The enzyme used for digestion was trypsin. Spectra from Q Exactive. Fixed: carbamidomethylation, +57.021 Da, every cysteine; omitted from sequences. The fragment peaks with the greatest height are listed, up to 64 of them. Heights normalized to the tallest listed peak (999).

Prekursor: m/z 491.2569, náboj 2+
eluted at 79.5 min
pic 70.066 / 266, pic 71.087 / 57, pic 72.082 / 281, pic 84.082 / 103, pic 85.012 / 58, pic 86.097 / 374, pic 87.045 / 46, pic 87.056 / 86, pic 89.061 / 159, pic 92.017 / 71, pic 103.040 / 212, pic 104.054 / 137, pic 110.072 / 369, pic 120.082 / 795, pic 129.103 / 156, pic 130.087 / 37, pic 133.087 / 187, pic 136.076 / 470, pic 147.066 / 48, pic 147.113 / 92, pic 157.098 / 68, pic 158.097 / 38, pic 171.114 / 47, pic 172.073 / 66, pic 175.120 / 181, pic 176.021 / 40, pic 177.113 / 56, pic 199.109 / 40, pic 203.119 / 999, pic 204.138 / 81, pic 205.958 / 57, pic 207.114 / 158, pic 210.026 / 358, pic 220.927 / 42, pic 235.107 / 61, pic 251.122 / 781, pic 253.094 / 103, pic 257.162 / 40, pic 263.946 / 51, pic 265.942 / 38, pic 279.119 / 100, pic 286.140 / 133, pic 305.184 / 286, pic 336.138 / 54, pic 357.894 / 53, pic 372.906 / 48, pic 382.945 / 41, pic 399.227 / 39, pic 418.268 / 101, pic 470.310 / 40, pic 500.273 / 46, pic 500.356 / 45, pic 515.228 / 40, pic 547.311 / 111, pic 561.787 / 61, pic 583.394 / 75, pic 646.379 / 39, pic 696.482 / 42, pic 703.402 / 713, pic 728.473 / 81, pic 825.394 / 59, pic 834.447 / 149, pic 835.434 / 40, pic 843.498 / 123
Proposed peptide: FMGVEITGK
Probability correct: 99%
Formula: C44H72N10O13S; Mass error: -0.9 ppm; Bonds covered: 8 of 8; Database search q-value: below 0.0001; Neutral mass: 980.499 Da
Annotated peaks:
- imm(V), 72.082
- imm(K-17), 84.082
- imm(L/I), 86.097
- imm(M), 104.054
- imm(F), 120.082
- y1-18, 129.103
- y1-17, 130.087
- y1, 147.113
- int(GV), 157.098
- y2, 204.138
- a2, 251.122
- b2, 279.119
- int(GVE), 286.140
- y3, 305.184
- b3, 336.138
- int(GVEI), 399.227
- y4, 418.268
- y5, 547.311
- y6, 646.379
- y7, 703.402
- y8, 834.447